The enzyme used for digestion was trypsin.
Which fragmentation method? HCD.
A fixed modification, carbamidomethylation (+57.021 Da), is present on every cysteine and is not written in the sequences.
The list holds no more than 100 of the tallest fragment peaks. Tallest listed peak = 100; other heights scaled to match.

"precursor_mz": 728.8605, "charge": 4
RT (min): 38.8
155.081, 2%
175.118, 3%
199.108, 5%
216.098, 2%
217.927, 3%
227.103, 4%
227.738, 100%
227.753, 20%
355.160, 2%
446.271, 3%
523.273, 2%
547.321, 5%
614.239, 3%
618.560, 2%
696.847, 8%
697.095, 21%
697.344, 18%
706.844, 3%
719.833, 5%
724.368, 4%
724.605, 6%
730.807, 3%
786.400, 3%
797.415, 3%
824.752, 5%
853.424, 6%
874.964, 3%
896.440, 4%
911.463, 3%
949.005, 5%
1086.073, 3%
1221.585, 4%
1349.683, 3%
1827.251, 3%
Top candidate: AGPESDGQFQFTGIKKYFNSYTLTGR
Estimated probability: 0.90
Mods: none; Calculated monoisotopic mass: 2911.4141 Da; Bond coverage: 13 of 25; Precursor neutral mass: 2911.413 Da; Order not fixed by the main ion series: A1-G2, S5-G7, F9-F11, T12-K15, Y17-F18, S20-Y21, L23-G25
Labelled peaks:
- 697.095: y_24++++ M+1
- 697.344: y_24++++ M+2
- 696.847: y_24++++
- 724.605: parent-NH3++++
- 853.424: y_22+++
- 547.321: y_5
- 896.440: y_23+++
- 1221.585: y_10
- 446.271: y_4
- 175.118: y_1
- 797.415: y_7
- 911.463: y_8
- 874.964: y_15++
- 1349.683: y_11
- 1086.073: y_18++
- 614.239: b_7
- 355.160: b_4